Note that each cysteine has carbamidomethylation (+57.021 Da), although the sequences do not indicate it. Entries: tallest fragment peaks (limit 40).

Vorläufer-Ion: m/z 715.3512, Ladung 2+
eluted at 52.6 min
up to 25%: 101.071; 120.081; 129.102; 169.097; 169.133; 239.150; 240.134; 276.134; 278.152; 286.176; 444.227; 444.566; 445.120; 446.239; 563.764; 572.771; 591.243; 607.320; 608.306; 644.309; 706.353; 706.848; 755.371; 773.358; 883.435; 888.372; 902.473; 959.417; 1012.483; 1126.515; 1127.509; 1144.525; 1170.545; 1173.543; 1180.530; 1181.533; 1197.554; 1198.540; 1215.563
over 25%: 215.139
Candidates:
1. QKPDGVFQEDAPV - 85%
Modified residues: none | Elemental formula: C63H96N16O22 | Theoretical neutral mass: 1428.6885 Da | Mass error: -0.5 ppm | Share of listed intensity explained: 83% | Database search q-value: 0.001 | Observed mass: 1428.688 Da | Termini: one end was not made by the enzyme | Residues whose order the peaks leave open: Q1-K2, P3-D10, P12-V13
Ions assigned: 215.139 (y2); 286.176 (y3); 1173.543 (y11); 1144.525 (b10); 572.771 (b10²⁺); 1215.563 (b11); 239.150 (b2-H2O); 240.134 (b2-NH3); 607.320 (b6-H2O); 608.306 (b6-NH3); 755.371 (b7-NH3); 883.435 (b8-NH3); 1012.483 (b9-NH3); 1126.515 (b10-H2O); 1127.509 (b10-NH3); 563.764 (b10-H2O²⁺); 1197.554 (b11-H2O); 1198.540 (b11-NH3); 101.071 (a1); 706.353 (precursor-H2O²⁺); 169.097 (int. AP); 276.134 (int. FQ); 120.081 (immonium F)

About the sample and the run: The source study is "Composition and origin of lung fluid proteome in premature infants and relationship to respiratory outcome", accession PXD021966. Derived from Homo sapiens. The sample: material: tracheal aspirate; clinical group: intubated premature infant with lung injury. Protease: trypsin. How were the spectra acquired? On Q Exactive, using HCD.